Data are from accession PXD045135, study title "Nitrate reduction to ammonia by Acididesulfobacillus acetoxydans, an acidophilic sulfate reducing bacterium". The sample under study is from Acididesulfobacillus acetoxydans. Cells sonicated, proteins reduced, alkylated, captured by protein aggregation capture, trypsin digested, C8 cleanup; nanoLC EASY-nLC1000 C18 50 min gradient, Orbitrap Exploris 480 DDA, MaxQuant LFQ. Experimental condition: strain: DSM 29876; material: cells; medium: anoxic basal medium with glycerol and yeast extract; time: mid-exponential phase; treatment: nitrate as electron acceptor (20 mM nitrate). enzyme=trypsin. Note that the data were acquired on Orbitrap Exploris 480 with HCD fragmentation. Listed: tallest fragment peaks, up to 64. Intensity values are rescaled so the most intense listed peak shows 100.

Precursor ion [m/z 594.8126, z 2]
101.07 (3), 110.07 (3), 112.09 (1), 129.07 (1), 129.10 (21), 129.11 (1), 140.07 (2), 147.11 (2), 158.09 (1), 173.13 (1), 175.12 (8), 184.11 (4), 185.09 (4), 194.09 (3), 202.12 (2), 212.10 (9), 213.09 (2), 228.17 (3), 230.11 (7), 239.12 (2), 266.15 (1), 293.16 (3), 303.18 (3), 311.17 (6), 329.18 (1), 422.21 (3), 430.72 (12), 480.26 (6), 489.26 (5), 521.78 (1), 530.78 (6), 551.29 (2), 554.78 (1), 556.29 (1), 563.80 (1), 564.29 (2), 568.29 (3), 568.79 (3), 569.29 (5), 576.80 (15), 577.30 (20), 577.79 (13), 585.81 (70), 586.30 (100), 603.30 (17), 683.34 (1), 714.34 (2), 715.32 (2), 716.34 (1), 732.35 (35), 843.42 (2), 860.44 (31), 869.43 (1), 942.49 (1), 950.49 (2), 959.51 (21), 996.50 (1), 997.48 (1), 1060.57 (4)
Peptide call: QTVKENWQR (0.99)
Modified residues: none
Chemical formula: C51H81N17O16
Bond coverage: 8 of 8
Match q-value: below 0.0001
Protein: Bifunctional protein GlmU (glmU, A0A8S0WVV4)
Location: 441-449
Species: Acididesulfobacillus acetoxydans
Precursor neutral mass: 1187.611 Da
Labelled peaks:
y1 +R 175.12
y2 +Q 303.18
y3 +W 489.26
y4 +N 603.30
y5 +E 732.35
y6 +K 860.44
y6^2 430.72
y7 +V 959.51
y7^2 480.26
y8 +T 1060.57
y8^2 530.78
b2 +QT 230.11
b3 +V 329.18
y1-17 158.09
y5-18 714.34
y5-17 715.32
y6-17 843.42
y6-17^2 422.21
y8-18^2 521.78
b2-18 212.10
b2-17 213.09
b3-18 311.17
b5-17 569.29
b6-17 683.34
b8-18 996.50
b8-17 997.48
a1 101.07
a2 202.12
p-18^2 585.81
p-17^2 586.30
internal-VK 228.17
immonium R-17 112.09
immonium R 129.11